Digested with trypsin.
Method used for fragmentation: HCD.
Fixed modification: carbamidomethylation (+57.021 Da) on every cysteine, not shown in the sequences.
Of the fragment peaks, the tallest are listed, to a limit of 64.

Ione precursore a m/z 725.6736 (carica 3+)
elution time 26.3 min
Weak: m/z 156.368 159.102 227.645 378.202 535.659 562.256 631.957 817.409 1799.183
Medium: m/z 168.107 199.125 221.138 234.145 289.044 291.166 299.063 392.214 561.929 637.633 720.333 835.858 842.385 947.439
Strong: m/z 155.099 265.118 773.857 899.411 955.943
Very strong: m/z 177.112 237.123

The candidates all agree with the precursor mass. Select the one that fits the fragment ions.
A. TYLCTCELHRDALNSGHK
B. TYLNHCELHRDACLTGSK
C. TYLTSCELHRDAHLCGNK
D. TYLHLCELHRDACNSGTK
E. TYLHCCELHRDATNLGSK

B fits best.

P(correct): 99%
Interpreted peaks:
  234.145 y2+
  237.123 a2+
  265.118 b2+
  291.166 y3+
  378.202 b3+
  392.214 y4+
  637.633 y16+++
  720.333 b11++
  773.857 y13++
  835.858 b13++
  842.385 y14++
  899.411 y15++
  947.439 y16-NH3++
  955.943 y16++